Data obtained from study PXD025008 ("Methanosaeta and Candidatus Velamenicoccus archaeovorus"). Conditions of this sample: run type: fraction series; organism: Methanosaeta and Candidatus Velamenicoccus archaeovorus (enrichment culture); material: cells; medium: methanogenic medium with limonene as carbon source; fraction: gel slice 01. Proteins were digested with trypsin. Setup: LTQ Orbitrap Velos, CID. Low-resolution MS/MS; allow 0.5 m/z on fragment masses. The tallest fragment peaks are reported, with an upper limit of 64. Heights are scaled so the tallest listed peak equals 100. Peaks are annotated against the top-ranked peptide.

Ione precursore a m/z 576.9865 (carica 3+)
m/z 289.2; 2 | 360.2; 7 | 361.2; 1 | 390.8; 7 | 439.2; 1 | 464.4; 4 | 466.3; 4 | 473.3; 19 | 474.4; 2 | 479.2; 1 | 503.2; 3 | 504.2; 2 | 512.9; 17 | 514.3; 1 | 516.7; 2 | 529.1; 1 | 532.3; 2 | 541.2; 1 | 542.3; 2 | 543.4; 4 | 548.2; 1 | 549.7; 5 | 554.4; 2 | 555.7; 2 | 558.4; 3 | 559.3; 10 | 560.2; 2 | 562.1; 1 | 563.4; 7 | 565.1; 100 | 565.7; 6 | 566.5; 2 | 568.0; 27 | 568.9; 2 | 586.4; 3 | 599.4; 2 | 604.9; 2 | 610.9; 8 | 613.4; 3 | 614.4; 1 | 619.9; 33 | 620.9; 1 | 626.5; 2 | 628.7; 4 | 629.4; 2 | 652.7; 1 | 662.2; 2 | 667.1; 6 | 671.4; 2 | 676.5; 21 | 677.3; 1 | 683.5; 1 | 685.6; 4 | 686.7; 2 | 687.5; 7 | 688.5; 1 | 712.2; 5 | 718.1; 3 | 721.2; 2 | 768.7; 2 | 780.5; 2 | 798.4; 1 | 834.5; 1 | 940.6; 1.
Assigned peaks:
619.9,b11-H2O++
676.5,b12-H2O++
473.3,y4
512.9,b9-H2O++
687.5,y6
360.2,y3
685.6,b12++
628.7,b11++
466.3,y8++
586.4,y5
626.5,b5
474.4,y4 isotope
688.5,y6 isotope
361.2,y3 isotope
Ranking:
1. YIHVIATPM(ox)TLIANR (99%)
Error: -0.9 ppm
Matched intensity: 33%
Measured neutral mass: 1727.938 Da